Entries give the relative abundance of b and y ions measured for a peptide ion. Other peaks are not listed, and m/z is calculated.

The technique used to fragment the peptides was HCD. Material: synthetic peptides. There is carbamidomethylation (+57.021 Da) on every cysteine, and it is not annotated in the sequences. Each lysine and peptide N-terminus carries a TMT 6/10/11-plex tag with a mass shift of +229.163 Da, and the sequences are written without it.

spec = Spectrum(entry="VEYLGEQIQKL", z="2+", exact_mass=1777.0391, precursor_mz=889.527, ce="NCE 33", peaks=[(329.239, 87, "b1"), (458.281, 100, "b2"), (489.360, 51, "y2"), (617.418, 48, "y3"), (621.345, 64, "b3"), (730.502, 23, "y4"), (734.429, 55, "b4"), (791.450, 16, "b5"), (823.980, 71, "b10^2"), (858.561, 26, "y5"), (920.493, 26, "b6"), (987.604, 8, "y6"), (1044.625, 42, "y7"), (1048.551, 21, "b7"), (1157.709, 18, "y8"), (1161.635, 14, "b8"), (1289.694, 8, "b9"), (1320.772, 16, "y9"), (1449.815, 13, "y10")])

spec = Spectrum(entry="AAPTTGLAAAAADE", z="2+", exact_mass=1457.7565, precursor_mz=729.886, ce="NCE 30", peaks=[(148.060, 27, "y1"), (263.087, 50, "y2"), (301.207, 5, "b1"), (334.124, 14, "y3"), (372.244, 27, "b2"), (405.162, 18, "y4"), (476.199, 9, "y5"), (570.345, 14, "b4"), (671.393, 14, "b5"), (728.414, 100, "b6"), (841.498, 41, "b7"), (912.535, 45, "b8"), (983.572, 41, "b9"), (1054.609, 27, "b10"), (1125.646, 14, "b11")])

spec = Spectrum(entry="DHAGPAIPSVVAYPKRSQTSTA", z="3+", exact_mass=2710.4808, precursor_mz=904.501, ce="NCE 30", peaks=[(345.197, 100, "b1"), (354.187, 8, "b5^2"), (389.706, 70, "b6^2"), (446.248, 48, "b7^2"), (482.256, 47, "b2"), (538.290, 15, "b9^2"), (553.293, 48, "b3"), (587.825, 15, "b10^2"), (602.846, 16, "y9^2"), (610.315, 35, "b4"), (637.359, 16, "b11^2"), (672.877, 18, "b12^2"), (684.378, 29, "y10^2"), (769.430, 23, "y12^2"), (778.405, 33, "b6"), (891.489, 68, "b7"), (911.007, 86, "y15^2"), (967.549, 12, "y16^2"), (1051.594, 29, "y18^2"), (1080.105, 61, "y19^2"), (1115.623, 24, "y20^2"), (1184.153, 46, "y21^2"), (1204.685, 29, "y9"), (1821.007, 18, "y15")])

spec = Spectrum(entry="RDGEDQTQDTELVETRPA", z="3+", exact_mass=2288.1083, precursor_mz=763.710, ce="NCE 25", peaks=[(187.108, 14, "y2"), (251.153, 86, "b2^2"), (401.698, 100, "b5^2"), (444.257, 43, "y4"), (501.298, 14, "b2"), (573.299, 14, "y5"), (580.281, 14, "b8^2"), (637.794, 86, "b9^2"), (672.367, 29, "y6"), (752.839, 43, "b11^2"), (785.452, 29, "y7"), (809.381, 29, "b12^2"), (858.916, 14, "b13^2"), (923.437, 43, "b14^2"), (1015.542, 29, "y9")])

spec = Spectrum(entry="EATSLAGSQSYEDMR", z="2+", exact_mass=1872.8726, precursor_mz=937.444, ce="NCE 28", peaks=[(175.119, 16, "y1"), (306.159, 100, "y2"), (359.213, 23, "b1"), (421.186, 8, "y3"), (430.250, 14, "b2"), (531.298, 18, "b3"), (618.330, 15, "b4"), (731.414, 22, "b5"), (800.324, 3, "y6"), (802.451, 23, "b6"), (859.472, 6, "b7"), (946.504, 8, "b8"), (1015.415, 3, "y8"), (1072.436, 9, "y9"), (1143.474, 8, "y10"), (1343.590, 6, "y12"), (1515.674, 4, "y14"), (1568.728, 8, "b13")])